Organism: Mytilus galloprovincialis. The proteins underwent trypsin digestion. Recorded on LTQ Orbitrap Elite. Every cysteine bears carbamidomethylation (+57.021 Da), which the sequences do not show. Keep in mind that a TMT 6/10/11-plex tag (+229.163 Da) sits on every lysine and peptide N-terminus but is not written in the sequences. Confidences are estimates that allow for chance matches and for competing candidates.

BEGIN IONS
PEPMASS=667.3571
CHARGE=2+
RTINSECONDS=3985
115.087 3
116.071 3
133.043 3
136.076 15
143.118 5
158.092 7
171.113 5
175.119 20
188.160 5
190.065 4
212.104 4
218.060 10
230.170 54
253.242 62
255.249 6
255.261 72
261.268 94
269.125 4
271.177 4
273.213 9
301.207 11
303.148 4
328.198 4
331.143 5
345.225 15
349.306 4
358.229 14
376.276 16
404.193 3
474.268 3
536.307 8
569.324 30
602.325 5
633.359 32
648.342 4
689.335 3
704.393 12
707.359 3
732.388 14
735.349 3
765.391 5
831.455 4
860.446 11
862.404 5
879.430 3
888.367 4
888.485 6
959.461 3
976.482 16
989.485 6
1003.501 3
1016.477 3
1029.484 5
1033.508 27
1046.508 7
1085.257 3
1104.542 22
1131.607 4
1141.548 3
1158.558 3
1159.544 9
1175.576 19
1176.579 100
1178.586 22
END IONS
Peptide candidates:
- AGPNYQEGLR, 99%
Modifications: only the fixed ones | Chemical formula: C55[13C]4H93N16[15N]O18 | Monoisotopic mass: 1332.6989 Da | Bonds covered: 9 of 9 | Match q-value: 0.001 | Species: Mytilus galloprovincialis | Residues the ladder does not order: none
Fragment matches: y1 175.119, y3 345.225, y4 474.268, y5 602.325, y6 765.391, y7 879.430, y8 976.482, y9 1033.508, b1 301.207, b2 358.229, b4 569.324, b5 732.388, b6 860.446, b7 989.485, b8 1046.508, y1-NH3 158.092, y2-NH3 271.177, y3-NH3 328.198, y7-NH3 862.404, y8-NH3 959.461, y9-NH3 1016.477, b8-NH3 1029.484, a1 273.213, a5 704.393, internal GPN 269.125, Imm-Y 136.076, tag ion 230.170